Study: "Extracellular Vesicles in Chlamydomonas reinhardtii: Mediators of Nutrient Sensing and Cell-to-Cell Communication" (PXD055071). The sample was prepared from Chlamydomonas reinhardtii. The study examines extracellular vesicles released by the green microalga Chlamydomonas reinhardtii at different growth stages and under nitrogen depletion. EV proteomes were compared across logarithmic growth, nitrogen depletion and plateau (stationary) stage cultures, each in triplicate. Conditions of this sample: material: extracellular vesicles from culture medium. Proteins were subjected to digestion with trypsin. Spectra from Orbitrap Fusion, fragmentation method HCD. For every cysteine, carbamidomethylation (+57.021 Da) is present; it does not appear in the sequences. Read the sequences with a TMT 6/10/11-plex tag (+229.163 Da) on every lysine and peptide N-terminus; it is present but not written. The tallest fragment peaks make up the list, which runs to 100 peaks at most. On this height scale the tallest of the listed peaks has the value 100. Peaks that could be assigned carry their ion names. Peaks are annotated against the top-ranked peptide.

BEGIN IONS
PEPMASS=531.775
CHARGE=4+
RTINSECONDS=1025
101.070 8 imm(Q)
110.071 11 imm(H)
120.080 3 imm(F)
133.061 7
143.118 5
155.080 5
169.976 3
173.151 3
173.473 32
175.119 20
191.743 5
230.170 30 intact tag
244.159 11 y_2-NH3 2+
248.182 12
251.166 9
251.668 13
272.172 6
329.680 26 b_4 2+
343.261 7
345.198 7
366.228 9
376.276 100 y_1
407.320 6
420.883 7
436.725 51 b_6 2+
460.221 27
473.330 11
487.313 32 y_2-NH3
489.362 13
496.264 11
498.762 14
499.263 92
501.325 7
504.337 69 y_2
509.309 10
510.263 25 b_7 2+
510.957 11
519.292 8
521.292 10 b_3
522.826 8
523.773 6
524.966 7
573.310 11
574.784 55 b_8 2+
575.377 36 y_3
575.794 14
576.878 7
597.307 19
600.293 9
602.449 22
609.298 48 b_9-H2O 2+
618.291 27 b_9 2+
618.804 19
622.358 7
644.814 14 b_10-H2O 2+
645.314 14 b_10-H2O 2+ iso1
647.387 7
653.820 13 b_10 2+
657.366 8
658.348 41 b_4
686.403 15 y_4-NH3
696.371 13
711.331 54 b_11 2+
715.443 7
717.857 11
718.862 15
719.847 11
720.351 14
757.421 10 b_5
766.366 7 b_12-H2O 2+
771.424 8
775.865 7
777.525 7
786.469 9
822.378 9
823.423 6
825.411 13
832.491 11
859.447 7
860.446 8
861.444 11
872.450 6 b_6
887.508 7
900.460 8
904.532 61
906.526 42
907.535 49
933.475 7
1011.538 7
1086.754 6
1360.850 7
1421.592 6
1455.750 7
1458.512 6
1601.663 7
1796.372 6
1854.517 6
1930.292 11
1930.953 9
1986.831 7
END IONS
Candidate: GYAHVDFESADQAQK
P(correct): 99%
Molecular formula: C88[13C]8H144N22[15N]2O30
Theoretical neutral mass: 2123.0689 Da
Bond coverage: 12 of 14
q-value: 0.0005
Protein: RRM domain-containing protein (CHLRE_06g275100v5, A0A2K3DNK6)
Protein positions: 289-303
Measured neutral mass: 2123.071 Da
Probably mixed in: GDAGAGLEVAYSTR, 3+, precursor 532.61. Ions: y_1 175.119, y_6 696.371, b_7 771.424, y_7 825.411, b_8 900.460